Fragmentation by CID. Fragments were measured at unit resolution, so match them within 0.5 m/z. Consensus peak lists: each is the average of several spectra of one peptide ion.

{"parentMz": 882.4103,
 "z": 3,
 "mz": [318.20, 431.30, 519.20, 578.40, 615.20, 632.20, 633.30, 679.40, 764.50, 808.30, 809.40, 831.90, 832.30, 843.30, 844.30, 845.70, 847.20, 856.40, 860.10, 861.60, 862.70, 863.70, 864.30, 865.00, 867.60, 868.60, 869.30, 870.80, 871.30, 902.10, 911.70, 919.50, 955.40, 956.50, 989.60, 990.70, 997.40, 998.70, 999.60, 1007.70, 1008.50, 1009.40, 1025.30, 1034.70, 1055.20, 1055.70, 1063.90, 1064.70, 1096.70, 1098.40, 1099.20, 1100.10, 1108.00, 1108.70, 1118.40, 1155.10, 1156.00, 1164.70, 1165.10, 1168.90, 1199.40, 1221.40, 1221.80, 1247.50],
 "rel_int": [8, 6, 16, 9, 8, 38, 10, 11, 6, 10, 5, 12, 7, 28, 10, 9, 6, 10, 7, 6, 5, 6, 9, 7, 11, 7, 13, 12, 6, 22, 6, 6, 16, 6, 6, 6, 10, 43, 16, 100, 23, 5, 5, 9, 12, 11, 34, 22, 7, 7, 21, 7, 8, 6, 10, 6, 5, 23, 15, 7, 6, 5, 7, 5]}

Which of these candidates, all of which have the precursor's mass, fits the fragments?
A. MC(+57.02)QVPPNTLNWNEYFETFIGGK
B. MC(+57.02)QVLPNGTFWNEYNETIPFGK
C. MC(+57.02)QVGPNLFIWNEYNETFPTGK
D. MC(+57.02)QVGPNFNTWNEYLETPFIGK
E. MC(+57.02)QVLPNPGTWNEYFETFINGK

Option E. Compare the matched b and y ions: 3 for A, 6 for B, 2 for C, 3 for D and 16 for E.

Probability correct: 99%
Labelled peaks: 318.20 (y3) | 431.30 (y4) | 519.20 (b4) | 578.40 (y5) | 615.20 (b5-17) | 632.20 (b5) | 633.30 (b5 isotope) | 679.40 (y6) | 764.50 (b13(2+)) | 808.30 (y7) | 809.40 (y7 isotope) | 843.30 (b7) | 844.30 (b7 isotope) | 845.70 (b14(2+)) | 902.10 (y15(2+)) | 919.50 (b15(2+)) | 955.40 (y8) | 956.50 (y8 isotope) | 997.40 (b9) | 1007.70 (y17(2+)) | 1034.70 (b17(2+)) | 1063.90 (y18(2+)) | 1098.40 (b10) | 1108.00 (b18(2+)) | 1118.40 (y9) | 1164.70 (b19(2+)) | 1221.40 (b20(2+)) | 1247.50 (y10)